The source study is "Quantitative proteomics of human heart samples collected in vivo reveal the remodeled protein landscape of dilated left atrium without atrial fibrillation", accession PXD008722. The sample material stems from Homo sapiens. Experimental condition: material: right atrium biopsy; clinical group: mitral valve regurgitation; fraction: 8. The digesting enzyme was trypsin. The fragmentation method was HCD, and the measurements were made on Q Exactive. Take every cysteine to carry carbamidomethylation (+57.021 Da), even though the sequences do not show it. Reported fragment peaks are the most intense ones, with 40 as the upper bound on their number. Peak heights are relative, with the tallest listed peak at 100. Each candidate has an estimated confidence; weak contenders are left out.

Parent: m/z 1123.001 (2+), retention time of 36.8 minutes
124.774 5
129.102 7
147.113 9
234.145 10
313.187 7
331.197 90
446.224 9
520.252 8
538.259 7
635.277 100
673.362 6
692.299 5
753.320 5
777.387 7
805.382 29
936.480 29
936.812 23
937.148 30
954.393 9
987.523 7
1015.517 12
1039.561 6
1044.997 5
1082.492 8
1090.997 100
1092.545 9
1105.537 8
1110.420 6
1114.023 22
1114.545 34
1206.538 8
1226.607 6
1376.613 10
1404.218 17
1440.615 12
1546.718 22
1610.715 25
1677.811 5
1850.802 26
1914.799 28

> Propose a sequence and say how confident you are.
{"YREAN[+0.9840]GLPIM[+15.9949]ESNCFDPSK": "99%"}

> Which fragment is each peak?
129.102 y1-H2O
147.113 y1
234.145 y2
313.187 y3-H2O
331.197 y3
446.224 y4
520.252 b4
635.277 b5
692.299 b6
753.320 y6
777.387 a7
805.382 b7
954.393 y8
987.523 a9
1015.517 b9
1090.997 p-CH4SO 2+
1376.613 y12-CH4SO
1440.615 y12
1546.718 y14-CH4SO
1610.715 y14
1850.802 b16-CH4SO
1914.799 b16

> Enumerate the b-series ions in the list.
b4, b5, b6, b7, b9 and b16.

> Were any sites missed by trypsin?
Missed after R2; count 1.

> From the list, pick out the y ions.
y1, y2, y3, y4, y6, y8, y12 and y14.

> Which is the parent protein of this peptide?
NADH dehydrogenase [ubiquinone] 1 beta subcomplex subunit 11, mitochondrial (NDUFB11, Q9NX14), residues 128 to 146.